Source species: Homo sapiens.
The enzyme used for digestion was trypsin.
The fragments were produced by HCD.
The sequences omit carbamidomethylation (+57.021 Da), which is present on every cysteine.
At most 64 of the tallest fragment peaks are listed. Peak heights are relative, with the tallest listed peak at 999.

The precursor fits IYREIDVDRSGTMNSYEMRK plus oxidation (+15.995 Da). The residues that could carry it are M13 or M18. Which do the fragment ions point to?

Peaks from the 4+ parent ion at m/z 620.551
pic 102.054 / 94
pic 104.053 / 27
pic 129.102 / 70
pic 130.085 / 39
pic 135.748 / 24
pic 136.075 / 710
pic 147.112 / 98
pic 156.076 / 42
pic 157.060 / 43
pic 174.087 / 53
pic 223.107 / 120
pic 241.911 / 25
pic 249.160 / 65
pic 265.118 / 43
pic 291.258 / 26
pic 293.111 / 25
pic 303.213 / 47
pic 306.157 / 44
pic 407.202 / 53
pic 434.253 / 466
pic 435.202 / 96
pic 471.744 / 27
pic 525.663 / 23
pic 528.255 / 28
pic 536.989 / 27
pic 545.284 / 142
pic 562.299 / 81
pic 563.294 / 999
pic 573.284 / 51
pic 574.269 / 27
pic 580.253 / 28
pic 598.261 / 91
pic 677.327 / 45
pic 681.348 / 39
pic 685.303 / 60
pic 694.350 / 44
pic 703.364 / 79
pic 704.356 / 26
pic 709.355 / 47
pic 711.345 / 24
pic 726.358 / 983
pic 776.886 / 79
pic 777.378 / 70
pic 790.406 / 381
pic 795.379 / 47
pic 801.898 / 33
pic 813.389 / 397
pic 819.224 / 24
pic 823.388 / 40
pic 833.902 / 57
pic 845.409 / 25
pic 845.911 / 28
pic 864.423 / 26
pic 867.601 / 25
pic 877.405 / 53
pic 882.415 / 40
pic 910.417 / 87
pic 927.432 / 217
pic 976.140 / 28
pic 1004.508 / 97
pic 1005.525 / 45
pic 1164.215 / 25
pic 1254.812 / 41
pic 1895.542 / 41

With the modification on M13 there is a fit to y(3) at 434.253, y(4) at 563.294 and y(5) at 726.358; with it on M18 there is not. The modification is on M13: IYREIDVDRSGTM[Oxidation]NSYEMRK.

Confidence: 99%
Annotated peaks: 563.294 is y(4), 726.358 is y(5), 136.075 is imm. Y, 434.253 is y(3), 813.389 is y(6), 790.406 is b(6), 927.432 is y(7), 545.284 is y(4)-H2O, 147.112 is y(1), 1004.508 is b(8), 102.054 is imm. E, 910.417 is y(7)-NH3, 562.299 is b(4), 703.364 is b(12)²⁺, 776.886 is b(13)²⁺, 129.102 is y(1)-H2O, 249.160 is a(2), 833.902 is b(14)²⁺, 407.202 is y(6)²⁺, 877.405 is b(15)²⁺, 795.379 is y(6)-H2O, 303.213 is y(2), 694.350 is b(12)-H2O²⁺, 265.118 is int. YE-CO, 130.085 is y(1)-NH3, 580.253 is int. YEMR, 104.053 is imm. M, 293.111 is int. YE